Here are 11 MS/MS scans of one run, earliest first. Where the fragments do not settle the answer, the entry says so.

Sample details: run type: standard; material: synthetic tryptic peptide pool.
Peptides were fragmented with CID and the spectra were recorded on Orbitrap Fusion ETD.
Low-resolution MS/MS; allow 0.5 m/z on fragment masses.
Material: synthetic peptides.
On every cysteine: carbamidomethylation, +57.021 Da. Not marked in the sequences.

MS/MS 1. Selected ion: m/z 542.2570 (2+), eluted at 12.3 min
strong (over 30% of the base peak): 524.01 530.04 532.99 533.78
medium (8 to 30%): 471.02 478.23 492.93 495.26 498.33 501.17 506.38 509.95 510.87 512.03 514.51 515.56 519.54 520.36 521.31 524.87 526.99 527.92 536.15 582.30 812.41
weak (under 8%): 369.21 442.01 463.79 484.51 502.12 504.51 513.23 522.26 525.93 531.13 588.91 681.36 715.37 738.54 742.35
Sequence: AAAGAEDEPPR
Chance of being right: 0.70
Annotated peaks: {"532.99": "p-H2O++", "812.41": "b_9", "498.33": "y_4", "715.37": "b_8", "369.21": "y_3", "742.35": "y_6"}

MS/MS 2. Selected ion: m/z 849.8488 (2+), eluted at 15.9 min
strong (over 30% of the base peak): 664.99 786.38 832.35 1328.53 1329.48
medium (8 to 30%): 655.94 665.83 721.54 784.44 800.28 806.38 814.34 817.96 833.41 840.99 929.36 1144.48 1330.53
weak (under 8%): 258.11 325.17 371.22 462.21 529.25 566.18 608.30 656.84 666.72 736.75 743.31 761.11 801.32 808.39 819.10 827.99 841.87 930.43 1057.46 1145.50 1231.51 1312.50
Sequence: EGALPSSQESM[Oxidation]CSGDK
Chance of being right: 0.99
Modified residues: oxidation on M11
Mass error: -2.5 ppm
Annotated peaks: {"664.99": "y_12++", "1328.53": "y_12", "1329.48": "y_12 M+1", "721.54": "y_13++", "840.99": "p-H2O++", "929.36": "y_8", "800.28": "y_7", "1144.48": "y_10", "655.94": "y_12-H2O++", "1231.51": "y_11", "258.11": "b_3", "371.22": "b_4", "1145.50": "y_10 M+1", "566.18": "y_5", "1057.46": "y_9", "529.25": "y_9++", "930.43": "y_8 M+1"}

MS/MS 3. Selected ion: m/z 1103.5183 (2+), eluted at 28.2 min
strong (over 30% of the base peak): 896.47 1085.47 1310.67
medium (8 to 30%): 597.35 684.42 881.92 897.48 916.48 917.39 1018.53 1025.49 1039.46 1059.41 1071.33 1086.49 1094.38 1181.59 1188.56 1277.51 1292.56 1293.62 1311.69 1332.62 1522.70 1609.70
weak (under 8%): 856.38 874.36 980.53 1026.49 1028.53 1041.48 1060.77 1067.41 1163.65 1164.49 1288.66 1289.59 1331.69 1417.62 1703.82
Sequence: VFQQGTQQTYEPDSPPEVR
Chance of being right: 0.90
Modified residues: none
Mass error: -5.3 ppm
Annotated peaks: {"896.47": "y_8", "1310.67": "b_11", "1025.49": "y_9", "1292.56": "b_11-H2O", "597.35": "y_5", "684.42": "y_6", "1094.38": "p-H2O++", "1188.56": "y_10", "1609.70": "b_14", "917.39": "b_8", "897.48": "y_8 M+1", "1018.53": "b_9", "1522.70": "b_13", "1181.59": "b_10", "1311.69": "b_11 M+1", "916.48": "y_16++", "1163.65": "b_10-H2O", "1703.82": "y_15", "1417.62": "y_12", "1289.59": "y_11", "1026.49": "y_9 M+1", "980.53": "y_17++"}

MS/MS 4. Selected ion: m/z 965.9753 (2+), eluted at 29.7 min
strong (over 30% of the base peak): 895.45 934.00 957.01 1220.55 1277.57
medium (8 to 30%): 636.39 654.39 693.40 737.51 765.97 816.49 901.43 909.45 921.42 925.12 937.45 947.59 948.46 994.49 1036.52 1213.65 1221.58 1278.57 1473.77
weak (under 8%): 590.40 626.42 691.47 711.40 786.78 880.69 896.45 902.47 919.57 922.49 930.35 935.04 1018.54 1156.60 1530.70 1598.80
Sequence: ETGPVGLPGEVGM[Oxidation]TGSIGEK
Chance of being right: 0.85
Modified residues: oxidation on M13
Mass error: +0.4 ppm
Annotated peaks: {"1277.57": "y_13", "895.45": "y_9", "957.01": "p-H2O++", "636.39": "b_7-H2O", "1278.57": "y_13 M+1", "1036.52": "b_11", "654.39": "b_7", "994.49": "y_10", "909.45": "a_10", "901.43": "y_19++", "937.45": "b_10", "691.47": "y_7", "1598.80": "b_17", "1018.54": "b_11-H2O", "626.42": "a_7", "896.45": "y_9 M+1", "590.40": "y_6", "919.57": "b_10-H2O"}

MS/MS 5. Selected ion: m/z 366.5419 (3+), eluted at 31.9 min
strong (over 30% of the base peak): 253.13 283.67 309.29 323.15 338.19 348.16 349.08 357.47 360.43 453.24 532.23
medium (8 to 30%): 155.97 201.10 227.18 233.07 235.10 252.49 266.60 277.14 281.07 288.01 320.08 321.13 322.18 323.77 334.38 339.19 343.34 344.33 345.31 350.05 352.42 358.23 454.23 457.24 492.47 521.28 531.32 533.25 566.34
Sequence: PHSPLISIPH
Chance of being right: 0.99
Modified residues: none
Mass error: +0.9 ppm
Annotated peaks: {"453.24": "y_4", "348.16": "y_3-H2O", "323.15": "b_6++", "532.23": "b_5", "283.67": "y_5++", "253.13": "y_2", "155.97": "y_1", "266.60": "b_5++", "454.23": "y_4 M+1", "533.25": "b_5 M+1", "566.34": "y_5", "322.18": "b_3", "235.10": "b_2"}

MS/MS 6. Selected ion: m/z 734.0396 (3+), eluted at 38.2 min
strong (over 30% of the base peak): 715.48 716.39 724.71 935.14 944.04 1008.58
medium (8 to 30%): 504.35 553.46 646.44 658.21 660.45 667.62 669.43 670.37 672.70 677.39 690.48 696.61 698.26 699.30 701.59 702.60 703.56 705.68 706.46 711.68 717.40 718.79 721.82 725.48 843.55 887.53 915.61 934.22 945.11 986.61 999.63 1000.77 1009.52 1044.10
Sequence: SFQNLAHLPPSYESAVKTNP
Chance of being right: 0.50
Annotated peaks: {"1008.58": "y_9 or b_9", "716.39": "y_7", "553.46": "b_10++", "717.40": "y_7 M+1"}

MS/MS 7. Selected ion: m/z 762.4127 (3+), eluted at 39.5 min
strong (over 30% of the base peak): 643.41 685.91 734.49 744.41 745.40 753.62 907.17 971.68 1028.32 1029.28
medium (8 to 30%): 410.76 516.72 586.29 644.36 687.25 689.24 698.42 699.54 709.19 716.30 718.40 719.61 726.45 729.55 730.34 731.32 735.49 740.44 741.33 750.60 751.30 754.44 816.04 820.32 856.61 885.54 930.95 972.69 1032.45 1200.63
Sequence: VMLETYNHLVSLEIPSSKPK
Chance of being right: 0.90
Modified residues: none
Mass error: +1.1 ppm
Annotated peaks: {"1028.32": "y_18++", "643.41": "y_6", "685.91": "y_18+++", "971.68": "y_17++", "907.17": "y_16++", "856.61": "y_15++", "1200.63": "b_10", "729.55": "y_19+++", "718.40": "y_13++", "885.54": "y_8"}

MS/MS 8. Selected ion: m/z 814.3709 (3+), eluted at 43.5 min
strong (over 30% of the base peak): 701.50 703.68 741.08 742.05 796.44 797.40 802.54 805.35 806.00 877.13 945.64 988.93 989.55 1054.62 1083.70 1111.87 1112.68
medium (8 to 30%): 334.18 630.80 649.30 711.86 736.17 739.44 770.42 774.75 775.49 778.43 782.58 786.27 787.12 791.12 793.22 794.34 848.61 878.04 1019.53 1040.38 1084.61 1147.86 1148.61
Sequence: AFDMSHGFFPREPICPFEEK
Chance of being right: 0.99
Modified residues: only the fixed ones
Mass error: -2.9 ppm
Annotated peaks: {"877.13": "y_14++", "1083.70": "b_18++", "945.64": "y_15++ or b_16++", "701.50": "y_11++", "988.93": "y_16++", "1111.87": "y_18++", "703.68": "y_17+++", "1054.62": "y_17++", "1147.86": "b_19++", "1040.38": "b_9", "1019.53": "y_8", "630.80": "y_15+++ or b_16+++", "774.75": "y_12++", "1148.61": "y_9", "649.30": "y_5", "848.61": "y_13++", "711.86": "b_12++", "334.18": "b_3"}

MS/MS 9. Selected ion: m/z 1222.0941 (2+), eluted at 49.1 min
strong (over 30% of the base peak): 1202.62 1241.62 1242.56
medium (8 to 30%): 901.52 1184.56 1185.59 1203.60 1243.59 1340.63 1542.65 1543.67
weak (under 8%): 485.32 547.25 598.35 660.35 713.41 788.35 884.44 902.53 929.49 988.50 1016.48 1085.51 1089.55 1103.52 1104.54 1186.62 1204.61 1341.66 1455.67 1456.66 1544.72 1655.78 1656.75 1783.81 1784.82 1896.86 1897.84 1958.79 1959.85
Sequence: AMWSALQSLHKACEVARAHNY
Chance of being right: 0.85
Modified residues: only the fixed ones
Mass error: +2.1 ppm
Annotated peaks: {"1455.67": "y_12", "1655.78": "y_14", "1656.75": "y_14 M+1", "988.50": "b_9", "1896.86": "y_16", "1897.84": "y_16 M+1", "788.35": "b_7", "547.25": "b_5", "713.41": "y_6-H2O"}

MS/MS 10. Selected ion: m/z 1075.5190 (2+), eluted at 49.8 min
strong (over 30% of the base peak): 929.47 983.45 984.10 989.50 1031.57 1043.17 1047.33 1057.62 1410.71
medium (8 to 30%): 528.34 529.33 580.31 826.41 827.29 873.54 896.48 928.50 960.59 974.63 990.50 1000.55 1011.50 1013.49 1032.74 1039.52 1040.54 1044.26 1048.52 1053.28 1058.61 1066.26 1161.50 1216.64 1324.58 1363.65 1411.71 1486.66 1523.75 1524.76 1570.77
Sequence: LSTAYQYFESSLIDEDLR
Chance of being right: 0.85
Modified residues: none
Mass error: +0.9 ppm
Annotated peaks: {"1047.33": "y_9", "960.59": "y_8", "1048.52": "y_9 M+1", "974.63": "b_8", "1486.66": "y_12", "873.54": "y_7"}

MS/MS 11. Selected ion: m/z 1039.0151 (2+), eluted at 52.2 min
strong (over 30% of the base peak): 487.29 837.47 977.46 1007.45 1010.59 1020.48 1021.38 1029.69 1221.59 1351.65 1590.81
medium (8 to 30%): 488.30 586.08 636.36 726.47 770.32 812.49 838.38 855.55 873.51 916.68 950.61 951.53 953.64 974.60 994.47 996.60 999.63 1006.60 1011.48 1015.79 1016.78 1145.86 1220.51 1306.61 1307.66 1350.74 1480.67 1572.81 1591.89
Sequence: ELAAVLECLTFEDVPENK
Chance of being right: 0.90
Modified residues: only the fixed ones
Mass error: +3.4 ppm
Annotated peaks: {"487.29": "y_4", "1590.81": "b_14", "977.46": "y_8", "1029.69": "p-H2O++", "1351.65": "y_11", "1572.81": "b_14-H2O", "1591.89": "b_14 M+1", "974.60": "y_17++", "1480.67": "y_12", "812.49": "y_7-H2O", "488.30": "y_4 M+1", "873.51": "y_15-H2O++", "999.63": "b_9", "726.47": "b_7"}